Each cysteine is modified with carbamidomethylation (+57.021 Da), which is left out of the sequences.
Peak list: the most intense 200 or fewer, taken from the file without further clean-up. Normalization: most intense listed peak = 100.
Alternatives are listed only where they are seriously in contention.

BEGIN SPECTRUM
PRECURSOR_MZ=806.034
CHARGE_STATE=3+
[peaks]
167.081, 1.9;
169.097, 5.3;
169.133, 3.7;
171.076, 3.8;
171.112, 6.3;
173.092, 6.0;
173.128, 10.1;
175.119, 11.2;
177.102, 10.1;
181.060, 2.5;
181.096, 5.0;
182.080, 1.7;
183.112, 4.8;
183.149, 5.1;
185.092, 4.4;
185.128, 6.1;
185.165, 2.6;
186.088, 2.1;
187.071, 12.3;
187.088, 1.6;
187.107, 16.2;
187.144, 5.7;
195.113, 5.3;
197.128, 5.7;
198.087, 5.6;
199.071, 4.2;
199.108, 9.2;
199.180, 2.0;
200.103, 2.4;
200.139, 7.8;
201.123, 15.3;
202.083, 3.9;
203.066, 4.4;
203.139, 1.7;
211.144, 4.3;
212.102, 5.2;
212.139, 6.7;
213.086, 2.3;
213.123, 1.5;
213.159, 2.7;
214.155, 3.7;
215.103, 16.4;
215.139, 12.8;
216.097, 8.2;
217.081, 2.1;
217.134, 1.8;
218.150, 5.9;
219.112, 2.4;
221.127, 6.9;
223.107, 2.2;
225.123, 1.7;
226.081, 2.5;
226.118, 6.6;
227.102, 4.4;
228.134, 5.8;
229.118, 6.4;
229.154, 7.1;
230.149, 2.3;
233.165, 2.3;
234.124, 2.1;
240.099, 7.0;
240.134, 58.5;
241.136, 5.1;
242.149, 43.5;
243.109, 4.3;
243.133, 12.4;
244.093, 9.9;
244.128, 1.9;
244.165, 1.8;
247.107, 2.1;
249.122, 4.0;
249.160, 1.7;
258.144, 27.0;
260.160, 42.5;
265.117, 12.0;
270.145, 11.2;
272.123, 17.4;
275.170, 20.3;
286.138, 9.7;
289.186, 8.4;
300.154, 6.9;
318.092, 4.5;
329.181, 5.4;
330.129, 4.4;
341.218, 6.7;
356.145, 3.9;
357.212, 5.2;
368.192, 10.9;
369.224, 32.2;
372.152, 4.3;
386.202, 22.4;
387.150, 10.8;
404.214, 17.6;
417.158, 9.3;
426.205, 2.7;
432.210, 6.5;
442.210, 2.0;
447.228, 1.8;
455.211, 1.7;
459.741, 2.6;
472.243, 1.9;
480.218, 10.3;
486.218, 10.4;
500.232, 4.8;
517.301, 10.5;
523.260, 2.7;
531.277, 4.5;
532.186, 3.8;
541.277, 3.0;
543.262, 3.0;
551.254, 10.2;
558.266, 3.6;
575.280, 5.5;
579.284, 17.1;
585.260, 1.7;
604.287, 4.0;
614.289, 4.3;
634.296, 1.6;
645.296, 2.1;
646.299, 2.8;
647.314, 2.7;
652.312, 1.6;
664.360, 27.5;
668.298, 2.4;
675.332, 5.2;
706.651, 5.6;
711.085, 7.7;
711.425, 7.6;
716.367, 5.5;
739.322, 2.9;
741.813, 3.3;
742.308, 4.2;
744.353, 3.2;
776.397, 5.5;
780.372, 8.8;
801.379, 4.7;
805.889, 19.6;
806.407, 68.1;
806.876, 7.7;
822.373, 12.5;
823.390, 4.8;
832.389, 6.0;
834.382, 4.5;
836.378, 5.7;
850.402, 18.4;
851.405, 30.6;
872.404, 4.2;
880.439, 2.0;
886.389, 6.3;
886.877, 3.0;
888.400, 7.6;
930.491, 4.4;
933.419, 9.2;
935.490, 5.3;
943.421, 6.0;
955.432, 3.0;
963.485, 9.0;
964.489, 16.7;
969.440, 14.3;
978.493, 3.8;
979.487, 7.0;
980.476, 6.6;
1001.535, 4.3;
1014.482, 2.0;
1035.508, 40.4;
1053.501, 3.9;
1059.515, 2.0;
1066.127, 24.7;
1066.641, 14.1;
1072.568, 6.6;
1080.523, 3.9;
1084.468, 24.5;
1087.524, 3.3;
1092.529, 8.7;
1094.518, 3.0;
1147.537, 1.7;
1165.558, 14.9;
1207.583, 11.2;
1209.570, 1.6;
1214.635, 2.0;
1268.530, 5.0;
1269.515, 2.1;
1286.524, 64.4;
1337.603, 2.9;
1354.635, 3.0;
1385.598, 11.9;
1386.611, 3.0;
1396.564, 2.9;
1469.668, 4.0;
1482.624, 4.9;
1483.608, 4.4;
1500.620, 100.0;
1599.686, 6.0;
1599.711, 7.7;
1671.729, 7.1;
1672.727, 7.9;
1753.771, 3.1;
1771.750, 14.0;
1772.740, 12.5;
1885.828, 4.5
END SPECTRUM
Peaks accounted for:
260.160  y2
432.210  y4
531.277  y5
646.299  y6
888.400  y16++
258.144  b3
386.202  b4
964.489  b10
1207.583  b12
604.287  b12++
1354.635  b13
1469.668  b14
1671.729  b16
836.378  b16++
1885.828  b18
943.421  b18++
242.149  y2-H2O
243.133  y2-NH3
240.134  b3-H2O
368.192  b4-H2O
523.260  b6-NH3
1337.603  b13-NH3
1753.771  b17-NH3
230.149  a3
241.136  b3-H2O isotope
1672.727  b16 isotope
Putative peptide: GSLQPGTSHVNEFDSDVDVGDLQ, probability 0.90
Chemical formula: C101H154N28O41
Calculated monoisotopic mass: 2415.0826 Da
Share of listed intensity explained: 19%
Protein: Pancreatic triacylglycerol lipase (Pnlip, Q6P8U6)
Position in protein: 391-413
Species: Mus musculus
Specificity: one end was not made by the enzyme
Residues whose order the peaks leave open: G1-L3, P5-T7, S8-V10, N11-E12, S15-D16, G20-D21, L22-Q23

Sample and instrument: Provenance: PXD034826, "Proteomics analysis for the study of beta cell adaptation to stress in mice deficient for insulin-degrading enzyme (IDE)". Taxon: Mus musculus. Conditions of this sample: strain: NOD; material: pancreatic islets. Enzymatic digestion was performed using trypsin. Note that the instrument was timsTOF. Charge deconvolution was applied to those fragments whose charge was readable.